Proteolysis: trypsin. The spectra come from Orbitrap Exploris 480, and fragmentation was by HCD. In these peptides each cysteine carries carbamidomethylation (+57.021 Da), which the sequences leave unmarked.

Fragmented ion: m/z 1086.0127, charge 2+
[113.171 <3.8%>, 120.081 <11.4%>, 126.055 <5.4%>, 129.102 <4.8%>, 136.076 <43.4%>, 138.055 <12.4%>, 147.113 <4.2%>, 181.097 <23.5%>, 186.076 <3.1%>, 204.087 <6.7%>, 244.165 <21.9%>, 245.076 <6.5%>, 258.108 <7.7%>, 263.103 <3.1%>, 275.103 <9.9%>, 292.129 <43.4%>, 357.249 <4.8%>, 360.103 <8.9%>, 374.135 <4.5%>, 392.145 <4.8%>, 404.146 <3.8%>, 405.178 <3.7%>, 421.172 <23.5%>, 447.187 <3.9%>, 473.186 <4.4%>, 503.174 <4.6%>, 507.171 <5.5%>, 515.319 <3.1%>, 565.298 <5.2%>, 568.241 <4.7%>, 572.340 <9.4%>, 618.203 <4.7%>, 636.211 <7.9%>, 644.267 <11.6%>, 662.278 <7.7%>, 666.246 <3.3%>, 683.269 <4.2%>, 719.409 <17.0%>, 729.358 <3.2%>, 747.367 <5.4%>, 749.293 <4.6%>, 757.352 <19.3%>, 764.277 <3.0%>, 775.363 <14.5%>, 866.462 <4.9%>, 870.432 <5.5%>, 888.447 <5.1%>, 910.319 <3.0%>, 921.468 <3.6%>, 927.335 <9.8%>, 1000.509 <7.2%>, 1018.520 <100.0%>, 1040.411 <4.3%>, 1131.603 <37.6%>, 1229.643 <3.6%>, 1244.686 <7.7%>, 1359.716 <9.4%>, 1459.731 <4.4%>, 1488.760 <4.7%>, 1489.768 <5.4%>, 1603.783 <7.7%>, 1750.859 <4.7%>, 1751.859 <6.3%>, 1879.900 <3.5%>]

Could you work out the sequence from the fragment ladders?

Charge 2+ and m/z 1086.0127 put the neutral mass of the precursor at 2170.011 Da.

From a start of water plus a proton (19.018), the y ions read from the C-terminal end:
y1 147.113: +128.095 = K
y2 244.165: +97.052 = P
y3 357.249: +113.084 = L/I
y5 515.319: +158.070 = tentatively A + S, or G + T, order unknown
y6 572.340: +57.021 = G
y7 719.409: +147.069 = F
y9 921.468: +202.059 = tentatively A + M, or D + S, order unknown
y10 1018.520: +97.052 = P
y11 1131.603: +113.083 = L/I
y12 1244.686: +113.083 = L/I
y13 1359.716: +115.030 = D
y14 1488.760: +129.044 = E
y15 1603.783: +115.023 = D
y16 1750.859: +147.076 = F
y17 1879.900: +129.041 = E
Going from the last y ion to the whole peptide (MH+): 291.12 = tentatively Q + Y, order unknown

b fragments, read from the N-terminus, starting with one proton (1.007):
b2 292.129: +291.122 = tentatively Q + Y, order unknown
b3 421.172: +129.043 = E
b4 568.241: +147.069 = F
b5 683.269: +115.028 = D
b7 927.335: +244.066 = tentatively D + E, order unknown
b8 1040.411: +113.076 = L/I

Together the steps give (291.122 Da)EFDEDLLP(202.059 Da)FG(158.070 Da)LPK, with each open stretch written as its mass. Leu and Ile weigh the same, so both are written L.

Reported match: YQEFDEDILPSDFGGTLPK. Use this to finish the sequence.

291.122 = YQ (calculated 291.122)
202.059 = SD (calculated 202.059)
158.070 = GT (calculated 158.069)
Total: 2170.011 Da calculated, 2170.011 Da from the precursor.

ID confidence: very high, 99%
Explained peaks: y1 147.113 | y2 244.165 | y3 357.249 | y5 515.319 | y6 572.340 | y7 719.409 | y9 921.468 | y10 1018.520 | y11 1131.603 | y12 1244.686 | y13 1359.716 | y14 1488.760 | y15 1603.783 | y16 1750.859 | y17 1879.900 | b2 292.129 | b3 421.172 | b4 568.241 | b5 683.269 | b7 927.335 | b8 1040.411 | y1-H2O 129.102 | y10-H2O 1000.509 | b2-NH3 275.103 | b3-NH3 404.146 | b5-NH3 666.246 | int DE 245.076 | int QE 258.108 | int FD 263.103 | int DED 360.103 | int EFD-H2O 374.135 | int EFD 392.145 | int QEF 405.178 | int PSDF 447.187 | int DEDI 473.186 | int FDED 507.171 | Imm-F 120.081 | Imm-Y 136.076 | y14 M+1 1489.768 | y16 M+1 1751.859